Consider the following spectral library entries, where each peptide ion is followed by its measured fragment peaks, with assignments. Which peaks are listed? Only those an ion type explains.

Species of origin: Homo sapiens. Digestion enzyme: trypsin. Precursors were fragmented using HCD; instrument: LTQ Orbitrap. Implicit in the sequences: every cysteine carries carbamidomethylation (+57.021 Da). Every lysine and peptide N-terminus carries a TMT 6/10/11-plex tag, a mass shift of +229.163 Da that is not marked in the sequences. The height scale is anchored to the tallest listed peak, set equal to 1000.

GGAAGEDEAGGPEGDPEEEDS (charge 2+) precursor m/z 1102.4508
[
787.377 | 1000 <b7>
916.420 | 927 <b8>
705.257 | 681 <y6>
600.214 | 658 <int. PEEED>
356.145 | 657 <int. PEE>
987.458 | 656 <b9>
1044.478 | 568 <b10>
1499.637 | 484 <b15>
485.187 | 478 <int. PEEE>
672.350 | 353 <b6>
486.287 | 341 <b4>
399.152 | 335 <int. PEGD>
415.250 | 273 <b3>
888.426 | 256 <a8>
687.245 | 241 <y6-H2O>
1327.595 | 240 <b13>
284.124 | 233 <int. GPE>
370.125 | 215 <int. EEE-H2O>
230.170 | 212 <cleaved tag>
388.134 | 200 <int. EEE>
221.076 | 170 <y2>
1384.610 | 162 <b14>
543.308 | 160 <b5>
1299.600 | 152 <a13>
387.254 | 151 <a3>
959.460 | 136 <a9>
344.212 | 119 <b2>
342.129 | 74 <int. DPE>
102.055 | 72 <E immonium>
]
Certainty: 0.99